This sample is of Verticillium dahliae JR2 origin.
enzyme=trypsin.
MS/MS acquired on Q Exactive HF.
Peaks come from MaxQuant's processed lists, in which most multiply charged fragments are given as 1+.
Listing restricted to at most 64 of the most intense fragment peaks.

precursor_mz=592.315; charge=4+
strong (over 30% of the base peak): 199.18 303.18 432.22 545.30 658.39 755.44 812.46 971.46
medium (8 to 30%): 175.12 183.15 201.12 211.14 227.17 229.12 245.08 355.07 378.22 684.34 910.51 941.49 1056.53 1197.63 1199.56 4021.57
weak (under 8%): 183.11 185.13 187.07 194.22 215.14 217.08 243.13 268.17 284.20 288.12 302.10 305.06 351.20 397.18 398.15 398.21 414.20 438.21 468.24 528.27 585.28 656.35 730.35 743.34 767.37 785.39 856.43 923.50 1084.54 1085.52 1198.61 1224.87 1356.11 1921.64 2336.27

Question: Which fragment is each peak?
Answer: 175.12 is y1 | 303.18 is y2 | 432.22 is y3 | 545.30 is y4 | 658.39 is y5 | 755.44 is y6 | 378.22 is y6^2 | 812.46 is y7 | 1056.53 is y9 | 227.17 is b2 | 284.20 is b3 | 910.51 is b9 | 1197.63 is b12 | 414.20 is y3-H2O | 528.27 is y4-NH3 | 923.50 is y8-H2O | 199.18 is a2 | 183.11 is internal VT-H2O | 183.15 is internal PI-CO | 187.07 is internal AD | 201.12 is internal VT | 211.14 is internal PI | 215.14 is internal IE-CO | 217.08 is internal DE-CO | 229.12 is internal DL | 243.13 is internal IE | 245.08 is internal DE | 268.17 is internal GPI | 288.12 is internal TAD | 302.10 is internal DEG

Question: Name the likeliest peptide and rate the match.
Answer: IIGATAHFVTADLDEGPIIEQR
P(correct): 99%

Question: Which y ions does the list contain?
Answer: y1, y2, y3, y4, y5, y6, y7 and y9.

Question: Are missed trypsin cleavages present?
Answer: No.

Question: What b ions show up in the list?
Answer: b2, b3, b9 and b12.